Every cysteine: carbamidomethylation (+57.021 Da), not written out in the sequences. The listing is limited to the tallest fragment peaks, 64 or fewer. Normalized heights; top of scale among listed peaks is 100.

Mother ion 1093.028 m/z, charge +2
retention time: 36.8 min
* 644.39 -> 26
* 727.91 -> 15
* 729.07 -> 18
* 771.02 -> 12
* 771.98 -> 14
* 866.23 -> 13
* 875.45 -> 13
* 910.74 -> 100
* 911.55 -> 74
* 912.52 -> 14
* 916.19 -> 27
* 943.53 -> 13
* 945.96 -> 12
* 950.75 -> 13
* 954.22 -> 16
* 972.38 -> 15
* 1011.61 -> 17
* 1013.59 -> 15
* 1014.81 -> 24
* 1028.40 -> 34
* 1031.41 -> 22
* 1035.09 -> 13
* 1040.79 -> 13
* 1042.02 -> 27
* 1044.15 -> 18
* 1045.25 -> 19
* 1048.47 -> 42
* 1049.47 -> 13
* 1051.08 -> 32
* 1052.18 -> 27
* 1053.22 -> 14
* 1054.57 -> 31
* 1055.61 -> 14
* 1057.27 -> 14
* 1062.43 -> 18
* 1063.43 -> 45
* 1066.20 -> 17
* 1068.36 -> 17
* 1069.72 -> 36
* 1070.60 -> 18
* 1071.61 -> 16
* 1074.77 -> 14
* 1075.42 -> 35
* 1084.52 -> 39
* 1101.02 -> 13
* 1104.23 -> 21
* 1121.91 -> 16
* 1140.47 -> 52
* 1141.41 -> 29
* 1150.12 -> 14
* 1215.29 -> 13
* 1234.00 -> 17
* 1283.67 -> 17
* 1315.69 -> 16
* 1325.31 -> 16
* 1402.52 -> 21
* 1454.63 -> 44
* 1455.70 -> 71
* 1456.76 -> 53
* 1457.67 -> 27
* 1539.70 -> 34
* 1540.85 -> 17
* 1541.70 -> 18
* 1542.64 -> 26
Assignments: y15++ = 916.19, y10 = 1140.47, y10 13C = 1141.41, y12 = 1402.52, y13 = 1539.70
Hits: {"QLLYKHFDGSYSTFGEHR": "very likely"}
Modifications: none
Theoretical neutral mass: 2184.0389 Da
Intensity explained: 10%
Backbone bonds with an ion: 4 of 17
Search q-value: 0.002
Taxon: Bos taurus
Order not fixed by the main ion series: Q1-L3, Y4-K5, F7-D8, G9-R18

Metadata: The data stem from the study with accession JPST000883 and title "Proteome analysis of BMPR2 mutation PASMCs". Species sampled: Mus musculus. Conditions of this sample: material: pulmonary artery smooth muscle cells; treatment: hypoxia. Enzyme used for proteolysis: trypsin. The instrument used was Orbitrap Fusion ETD. The fragment scans are low resolution (about ±0.5 m/z).